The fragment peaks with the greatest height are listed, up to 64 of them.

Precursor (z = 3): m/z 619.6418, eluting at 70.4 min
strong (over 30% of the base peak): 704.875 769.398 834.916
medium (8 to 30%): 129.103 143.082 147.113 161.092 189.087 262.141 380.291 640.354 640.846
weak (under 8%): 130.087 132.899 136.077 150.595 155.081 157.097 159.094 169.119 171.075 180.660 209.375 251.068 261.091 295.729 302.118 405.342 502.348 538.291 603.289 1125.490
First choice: STMQ[Deamidated]ELNSRLASYLDK (highly likely)
Chemical formula: C78H129N21O29S | Precursor mass error: +2.7 ppm | Share of listed intensity explained: 75% | Protein: Keratin, type I cytoskeletal 9 (KRT9, P35527) | Protein positions: 155-170 | Neutral mass: 1855.904 Da | Order not fixed by the main ion series: S1-T2, L6-S12, Y13-L14
Assignments:
834.92	y14++
769.40	y13++
704.88	y12++
129.10	y1-H2O
189.09	b2
147.11	y1
161.09	a2
262.14	y2
640.35	y11++
136.08	imm(Y)
302.12	b3-H2O
261.09	int(MQ[Deamidated])
538.29	y4
130.09	y1-NH3
171.08	b2-H2O

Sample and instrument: Taxon: Homo sapiens. Recorded for this sample: strain: U2OS; extract: His10-SUMO-2 conjugate purification (denaturing). Protease for the digest: trypsin. Fragmentation type: HCD.